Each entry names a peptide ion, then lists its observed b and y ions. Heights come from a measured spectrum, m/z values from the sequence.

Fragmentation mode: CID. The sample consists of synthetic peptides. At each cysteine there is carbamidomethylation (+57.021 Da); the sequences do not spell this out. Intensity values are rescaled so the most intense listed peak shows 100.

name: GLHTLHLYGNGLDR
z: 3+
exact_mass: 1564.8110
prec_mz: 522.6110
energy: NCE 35
masses: [171.113,175.119,287.651,290.146,308.172,316.162,330.185,386.727,397.693,403.230,409.219,454.235,460.251,468.259,496.769,553.791,574.294,579.307,582.301,629.831,631.316,659.362,696.357,698.360,754.902,772.446,794.379,907.463]
heights: [2,7,2,13,12,5,33,63,5,5,5,50,100,25,8,12,15,12,5,55,93,32,15,50,2,8,68,12]
assignment: ["b2","y1","y5(2+)","y2","b3","y6(2+)","b6(2+)","b7(2+)","y7(2+)","y3","b4","y8(2+)","y4","b8(2+)","b9(2+)","b10(2+)","y5","y10(2+)","b11(2+)","y11(2+)","y6","b6","b13(2+)","y12(2+)","y13(2+)","b7","y7","y8"]

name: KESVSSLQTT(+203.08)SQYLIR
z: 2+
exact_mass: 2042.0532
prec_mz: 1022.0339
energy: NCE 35
masses: [345.177,401.287,444.245,480.753,531.277,564.350,618.309,632.817,656.841,676.333,692.409,713.383,731.393,740.362,756.899,779.441,849.949,859.452,878.436,893.465,934.978,957.986,960.500,1083.568,1184.616,1312.674,1351.659,1425.758,1479.717,1512.790,1599.822,1642.781,1698.891,1755.865,1785.923,1868.949]
heights: [12,42,27,6,27,83,27,2,2,2,17,37,84,12,4,96,23,96,27,37,13,44,51,37,61,100,5,34,5,28,49,15,10,4,12,23]
assignment: ["b3","y3","b4","b9(2+)","b5","y4","b6","b10(2+)","y9(2+)","b11(2+)","y5","y10(2+)","b7","b12(2+)","y11(2+)","y6","y13(2+)","b8","b14(2+)","y14(2+)","b15(2+)","y15(2+)","b9","y7","y8","y9","b11","y10","b12","y11","y12","b13","y13","b14","y14","b15"]

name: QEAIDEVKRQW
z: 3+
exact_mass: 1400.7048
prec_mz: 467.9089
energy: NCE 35
masses: [205.097,258.108,309.180,358.714,423.235,442.230,457.235,480.749,489.257,537.291,557.257,572.809,599.315,617.352,637.330,686.299]
heights: [3,1,4,71,43,2,5,100,5,34,1,40,9,6,4,1]
assignment: ["y1","b2","y4(2+)","y5(2+)","y6(2+)","b4","b8(2+)","y7(2+)","y3","y8(2+)","b5","y9(2+)","b10(2+)","y4","y10(2+)","b6"]

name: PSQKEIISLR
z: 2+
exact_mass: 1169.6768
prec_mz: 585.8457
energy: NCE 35
masses: [175.119,185.092,288.203,313.151,375.235,429.774,441.246,442.248,488.319,493.803,498.790,537.319,570.288,601.403,683.372,730.446,796.456,858.541,883.488,986.599,996.572,1073.631]
heights: [2,2,4,11,29,7,15,4,31,10,4,39,14,44,13,100,15,49,2,11,7,5]
assignment: ["y1","b2","y2","b3","y3","y7(2+)","b4","b8(2+)","y4","y8(2+)","b9(2+)","y9(2+)","b5","y5","b6","y6","b7","y7","b8","y8","b9","y9"]

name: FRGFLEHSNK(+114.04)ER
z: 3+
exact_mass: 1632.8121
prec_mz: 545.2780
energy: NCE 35
masses: [175.119,254.637,304.177,311.179,330.675,361.198,374.191,375.700,442.720,444.230,487.746,507.242,508.267,544.767,563.784,621.351,637.318,660.342,665.829,730.357,743.879,747.374,750.393,884.433,887.452,974.484]
heights: [8,1,13,5,3,3,5,4,47,79,95,55,18,2,6,19,6,51,38,33,6,100,71,8,7,1]
assignment: ["y1","b4(2+)","b2","b5(2+)","y4(2+)","b3","y5(2+)","b6(2+)","y6(2+)","b7(2+)","b8(2+)","y7(2+)","b4","b9(2+)","y8(2+)","b5","y9(2+)","y4","y10(2+)","b11(2+)","y11(2+)","y5","b6","y6","b7","b8"]

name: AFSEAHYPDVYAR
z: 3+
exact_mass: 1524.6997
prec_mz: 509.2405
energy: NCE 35
masses: [219.113,360.687,409.219,442.219,546.267,559.251,610.788,654.304,720.367,727.839]
heights: [8,4,3,2,6,1,4,100,3,2]
assignment: ["b2","y6(2+)","y3","y7(2+)","y9(2+)","b10(2+)","y10(2+)","y11(2+)","y6","y12(2+)"]

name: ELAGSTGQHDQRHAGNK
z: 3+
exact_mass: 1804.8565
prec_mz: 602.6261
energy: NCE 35
masses: [243.134,318.177,341.691,389.214,405.720,498.723,531.763,562.752,624.303,674.827,682.374,718.343,744.851,746.854,782.372,810.433,830.383,925.460,996.438]
heights: [14,6,3,8,64,28,6,6,28,47,17,31,8,31,100,6,6,3,3]
assignment: ["b2","y3","y6(2+)","y4","y7(2+)","b10(2+)","y9(2+)","b11(2+)","y11(2+)","y12(2+)","y6","y13(2+)","b14(2+)","y14(2+)","y15(2+)","y7","b16(2+)","y8","b10"]